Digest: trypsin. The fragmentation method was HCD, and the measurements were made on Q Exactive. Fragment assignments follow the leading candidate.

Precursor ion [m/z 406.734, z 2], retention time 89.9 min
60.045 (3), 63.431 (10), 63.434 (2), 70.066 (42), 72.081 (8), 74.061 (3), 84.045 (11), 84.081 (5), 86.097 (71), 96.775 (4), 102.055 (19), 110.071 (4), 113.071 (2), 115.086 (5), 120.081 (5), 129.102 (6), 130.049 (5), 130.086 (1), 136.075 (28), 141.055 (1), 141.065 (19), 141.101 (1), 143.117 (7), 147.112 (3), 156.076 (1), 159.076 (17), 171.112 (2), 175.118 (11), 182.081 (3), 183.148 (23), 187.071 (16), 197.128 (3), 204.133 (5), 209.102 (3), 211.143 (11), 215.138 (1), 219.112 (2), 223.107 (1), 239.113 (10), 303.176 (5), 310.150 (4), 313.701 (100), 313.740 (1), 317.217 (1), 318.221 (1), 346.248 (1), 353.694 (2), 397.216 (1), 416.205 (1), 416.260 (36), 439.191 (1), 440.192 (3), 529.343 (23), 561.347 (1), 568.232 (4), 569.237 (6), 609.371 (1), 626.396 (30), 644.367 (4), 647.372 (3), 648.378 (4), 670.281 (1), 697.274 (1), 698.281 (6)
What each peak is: 175.118 (y(1)), 416.260 (y(4)), 529.343 (y(5)), 626.396 (y(6)), 313.701 (y(6)^2), 187.071 (b(1)), 609.371 (y(6)-NH3), 159.076 (a(1)), 143.117 (int AV-CO), 171.112 (int AV), 183.148 (int PL-CO), 211.143 (int PL), 70.066 (imm(P)), 72.081 (imm(V)), 84.045 (imm(E-H2O)), 86.097 (imm(L/I)), 102.055 (imm(E))
Top hit: (cam)-EPLAVAR (80%)
Measured neutral mass: 811.453 Da